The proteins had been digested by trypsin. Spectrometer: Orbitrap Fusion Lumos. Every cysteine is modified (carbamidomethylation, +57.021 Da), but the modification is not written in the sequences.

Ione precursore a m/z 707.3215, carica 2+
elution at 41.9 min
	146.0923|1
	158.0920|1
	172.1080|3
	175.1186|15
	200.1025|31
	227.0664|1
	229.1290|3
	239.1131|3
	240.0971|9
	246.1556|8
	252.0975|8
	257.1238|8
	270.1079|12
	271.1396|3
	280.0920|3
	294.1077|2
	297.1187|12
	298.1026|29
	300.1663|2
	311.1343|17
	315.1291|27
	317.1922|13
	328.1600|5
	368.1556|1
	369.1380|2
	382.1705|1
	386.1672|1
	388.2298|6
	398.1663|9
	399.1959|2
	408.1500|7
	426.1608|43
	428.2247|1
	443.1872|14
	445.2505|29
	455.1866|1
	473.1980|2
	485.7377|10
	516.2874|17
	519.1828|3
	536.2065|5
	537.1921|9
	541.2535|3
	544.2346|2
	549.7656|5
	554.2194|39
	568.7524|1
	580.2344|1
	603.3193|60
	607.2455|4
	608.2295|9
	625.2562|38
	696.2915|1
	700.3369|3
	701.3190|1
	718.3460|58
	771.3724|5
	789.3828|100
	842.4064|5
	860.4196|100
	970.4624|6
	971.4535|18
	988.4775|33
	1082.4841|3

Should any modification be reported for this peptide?
Yes, report cyclisation to pyroglutamate on the N-terminus.

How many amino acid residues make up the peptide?
Number of residues: 15.

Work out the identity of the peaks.
m/z 175.1186: y1 +R
m/z 246.1556: y2 +A
m/z 317.1922: y3 +A
m/z 388.2298: y4 +A
m/z 445.2505: y5 +G
m/z 516.2874: y6 +A
m/z 603.3193: y7 +S
m/z 718.3460: y8 +D
m/z 789.3828: y9 +A
m/z 860.4196: y10 +A
m/z 988.4775: y11 +Q
m/z 227.0664: b2 +[Gln->pyro-Glu]-QD
m/z 298.1026: b3 +A
m/z 426.1608: b4 +Q
m/z 554.2194: b5 +Q
m/z 625.2562: b6 +A
m/z 696.2915: b7 +A
m/z 158.0920: y1-NH3
m/z 229.1290: y2-NH3
m/z 300.1663: y3-NH3
m/z 428.2247: y5-NH3
m/z 700.3369: y8-H2O
m/z 701.3190: y8-NH3
m/z 771.3724: y9-H2O
m/z 842.4064: y10-H2O
m/z 970.4624: y11-H2O
m/z 971.4535: y11-NH3
m/z 485.7377: y11-H2O++
m/z 549.7656: y12-H2O++
m/z 280.0920: b3-H2O
m/z 408.1500: b4-H2O
m/z 536.2065: b5-H2O
m/z 537.1921: b5-NH3
m/z 607.2455: b6-H2O
m/z 608.2295: b6-NH3
m/z 270.1079: a3
m/z 398.1663: a4
m/z 172.1080: AQ-CO internal
m/z 200.1025: AQ internal
m/z 257.1238: QQ internal
m/z 271.1396: QAA internal
m/z 315.1291: DAQ internal
m/z 328.1600: AQQ internal
m/z 386.1672: QAAD internal
m/z 399.1959: AQQA internal
m/z 443.1872: DAQQ internal

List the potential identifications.
[Gln->pyro-Glu]-QDAQQAADSAGAAAR
Estimated probability: 99%

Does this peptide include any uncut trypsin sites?
None present.

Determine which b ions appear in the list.
b2, b3, b4, b5, b6 and b7.